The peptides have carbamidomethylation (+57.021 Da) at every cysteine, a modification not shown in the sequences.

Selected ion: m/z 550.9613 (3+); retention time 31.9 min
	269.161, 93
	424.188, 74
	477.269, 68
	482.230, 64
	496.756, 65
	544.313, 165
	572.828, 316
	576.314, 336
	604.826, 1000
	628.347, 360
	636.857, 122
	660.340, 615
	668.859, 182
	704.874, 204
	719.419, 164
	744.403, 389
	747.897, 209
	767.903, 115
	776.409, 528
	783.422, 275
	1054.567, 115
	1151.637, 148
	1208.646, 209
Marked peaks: y6 (783.422) | y8++ (477.269) | y9 (1054.567) | y10 (1151.637) | y10++ (576.314) | y11 (1208.646) | y11++ (604.826) | y12++ (668.859) | y14++ (747.897) | y15++ (776.409) | y6-CH4SO (719.419) | y11-CH4SO++ (572.828) | y12-CH4SO++ (636.857) | y12-NH3++ (660.340) | y15-CH4SO++ (744.403) | b6-H2O (482.230)
Best candidate: VGSAQGPTGLGKYLM(+15.99)R (confidence 99%)
Monoisotopic mass: 1649.8559 Da
Precursor error: +3.7 ppm
Bond coverage: 8 of 15
Protein: Photosystem II CP43 reaction center protein (psbC, P56778)
Protein positions: 328-343
Species: Arabidopsis thaliana
Peptide ends: one end was not made by the enzyme
Residues whose order the peaks leave open: S3-A4, G9-L10, G11-R16

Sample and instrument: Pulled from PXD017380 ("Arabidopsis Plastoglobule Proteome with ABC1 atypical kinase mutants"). Organism: Arabidopsis thaliana. Conditions of this sample: strain: Col-0; time: 2.5 weeks growth; medium: soil, 16 hour photoperiod. The digest was prepared with trypsin. The instrument used was Q Exactive.